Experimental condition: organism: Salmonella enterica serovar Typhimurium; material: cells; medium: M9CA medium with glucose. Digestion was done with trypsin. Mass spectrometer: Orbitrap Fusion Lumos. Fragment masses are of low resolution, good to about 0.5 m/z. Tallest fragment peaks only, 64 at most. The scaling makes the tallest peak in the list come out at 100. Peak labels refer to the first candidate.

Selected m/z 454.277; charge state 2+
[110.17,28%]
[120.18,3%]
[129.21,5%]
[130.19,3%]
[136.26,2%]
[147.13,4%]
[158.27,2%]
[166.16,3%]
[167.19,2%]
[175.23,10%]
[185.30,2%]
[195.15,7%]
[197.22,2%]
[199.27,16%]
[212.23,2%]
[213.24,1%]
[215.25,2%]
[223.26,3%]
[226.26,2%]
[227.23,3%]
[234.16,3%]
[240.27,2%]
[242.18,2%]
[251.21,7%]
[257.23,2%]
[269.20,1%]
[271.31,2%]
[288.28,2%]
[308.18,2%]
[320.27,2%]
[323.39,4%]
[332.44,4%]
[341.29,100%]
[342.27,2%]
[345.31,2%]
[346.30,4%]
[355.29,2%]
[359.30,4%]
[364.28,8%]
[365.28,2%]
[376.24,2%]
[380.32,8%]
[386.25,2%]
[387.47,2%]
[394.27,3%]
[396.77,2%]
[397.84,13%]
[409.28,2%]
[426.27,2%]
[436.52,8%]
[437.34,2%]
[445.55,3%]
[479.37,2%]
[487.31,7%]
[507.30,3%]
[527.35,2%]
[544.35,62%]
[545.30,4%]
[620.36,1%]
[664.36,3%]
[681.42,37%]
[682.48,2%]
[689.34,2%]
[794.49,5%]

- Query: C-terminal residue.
  The residue is arginine (R).

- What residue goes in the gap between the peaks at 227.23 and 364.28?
  The residue mass of histidine (H) is 137.06, which matches the gap of 137.05.

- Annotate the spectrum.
  * 175.23 = y1
* 288.28 = y2
* 359.30 = y3
* 487.31 = y4
* 544.35 = y5
* 681.42 = y6
* 794.49 = y7
* 397.84 = y7²⁺
* 227.23 = b2
* 364.28 = b3
* 620.36 = b6
* 527.35 = y5-NH3
* 664.36 = y6-NH3
* 346.30 = b3-H2O
* 199.27 = a2
* 341.29 = y3-H2O or y6²⁺
* 110.17 = Imm-H
* 365.28 = b3 iso1
* 545.30 = y5 iso1
* 682.48 = y6 iso1

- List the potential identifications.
  #1 ILHGQALR (confidence 0.99)